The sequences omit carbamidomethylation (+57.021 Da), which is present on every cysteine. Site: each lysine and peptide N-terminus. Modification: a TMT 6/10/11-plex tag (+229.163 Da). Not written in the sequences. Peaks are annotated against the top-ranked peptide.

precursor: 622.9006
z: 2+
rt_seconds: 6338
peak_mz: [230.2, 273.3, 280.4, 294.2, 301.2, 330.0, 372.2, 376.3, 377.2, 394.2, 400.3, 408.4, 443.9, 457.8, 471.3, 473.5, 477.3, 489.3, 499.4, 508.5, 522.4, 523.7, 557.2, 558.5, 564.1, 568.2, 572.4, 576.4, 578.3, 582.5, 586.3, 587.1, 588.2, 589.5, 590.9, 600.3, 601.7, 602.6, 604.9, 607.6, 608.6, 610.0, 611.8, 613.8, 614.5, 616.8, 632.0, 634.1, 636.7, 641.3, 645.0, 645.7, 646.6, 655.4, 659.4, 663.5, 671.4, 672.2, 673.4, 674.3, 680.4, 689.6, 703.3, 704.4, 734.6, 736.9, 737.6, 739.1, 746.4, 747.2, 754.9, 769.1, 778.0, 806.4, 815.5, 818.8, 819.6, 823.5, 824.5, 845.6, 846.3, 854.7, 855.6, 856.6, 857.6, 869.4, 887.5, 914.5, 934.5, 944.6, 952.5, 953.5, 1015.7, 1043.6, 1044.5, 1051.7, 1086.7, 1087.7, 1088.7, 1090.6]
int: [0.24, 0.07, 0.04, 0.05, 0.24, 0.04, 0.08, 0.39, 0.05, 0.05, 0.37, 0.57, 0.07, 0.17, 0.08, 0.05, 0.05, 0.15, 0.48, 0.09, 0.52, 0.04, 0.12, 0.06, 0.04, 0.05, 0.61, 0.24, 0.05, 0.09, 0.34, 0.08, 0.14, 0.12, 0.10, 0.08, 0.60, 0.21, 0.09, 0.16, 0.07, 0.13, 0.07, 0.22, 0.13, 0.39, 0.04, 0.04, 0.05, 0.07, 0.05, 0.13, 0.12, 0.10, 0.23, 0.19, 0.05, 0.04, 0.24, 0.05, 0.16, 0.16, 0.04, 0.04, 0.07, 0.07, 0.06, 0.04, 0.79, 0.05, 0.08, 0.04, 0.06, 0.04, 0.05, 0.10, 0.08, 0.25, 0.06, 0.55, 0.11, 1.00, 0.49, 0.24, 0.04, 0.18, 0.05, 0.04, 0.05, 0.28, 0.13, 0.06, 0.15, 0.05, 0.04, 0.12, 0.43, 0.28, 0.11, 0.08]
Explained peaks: 273.3 = a1 | 301.2 = b1 | 372.2 = a2 | 376.3 = y1 | 377.2 = y1 M+1 | 400.3 = b2 | 471.3 = a3 | 499.4 = b3 | 572.4 = y3 | 586.3 = b4 | 587.1 = b4 M+1 | 613.8 = parent-H2O 2+ | 655.4 = b5-H2O | 659.4 = y4 | 673.4 = b5 | 674.3 = b5 M+1 | 746.4 = y5 | 845.6 = y6 | 869.4 = b7 | 944.6 = y7
Interpretation: AVVSSPVK - 99%
PTMs: only the fixed ones
Monoisotopic mass: 1243.7906 Da
Mass error: -3.1 ppm
Bond coverage: 6 of 7
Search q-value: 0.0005
Protein: SEC24 homolog C, COPII coat complex component (Sec24c, A0A0G2K626)
Protein positions: 882-889
Species: Rattus norvegicus

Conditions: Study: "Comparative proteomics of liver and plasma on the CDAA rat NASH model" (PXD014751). organism=Rattus norvegicus. Recorded for this sample: strain: Han Wistar (RjHan:WI); time: 12 weeks on diet; diet: CDAA and CSAA animals mixed in one TMT plex. Proteins were subjected to digestion with trypsin. Mass spectrometer: Orbitrap Fusion Lumos. Fragmentation method: CID. MS2 resolution: low (0.5 m/z tolerance).